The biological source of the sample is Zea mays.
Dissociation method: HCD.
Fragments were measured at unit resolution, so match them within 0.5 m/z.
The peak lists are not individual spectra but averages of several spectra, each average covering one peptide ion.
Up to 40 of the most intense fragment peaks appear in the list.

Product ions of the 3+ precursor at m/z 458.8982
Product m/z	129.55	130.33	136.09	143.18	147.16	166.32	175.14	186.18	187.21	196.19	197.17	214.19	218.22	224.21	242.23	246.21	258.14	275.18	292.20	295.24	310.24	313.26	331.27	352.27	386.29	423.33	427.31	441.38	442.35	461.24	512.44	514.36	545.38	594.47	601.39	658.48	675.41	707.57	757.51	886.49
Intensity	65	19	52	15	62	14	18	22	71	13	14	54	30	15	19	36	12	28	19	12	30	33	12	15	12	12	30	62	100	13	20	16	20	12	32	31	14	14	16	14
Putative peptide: TLHHEGVSGFYK (99%)
Formula: C63H91N17O18
Monoisotopic mass: 1373.6728 Da
Matched intensity: 34%
Backbone bonds with an ion: 8 of 11
Marked peaks: 147.16 (y1); 310.24 (y2); 514.36 (y4); 601.39 (y5); 757.51 (y7); 886.49 (y8); 512.44 (y9²⁺); 352.27 (b3); 675.41 (b6); 292.20 (y2-H2O); 197.17 (b2-H2O); 187.21 (a2); 136.09 (imm(Y))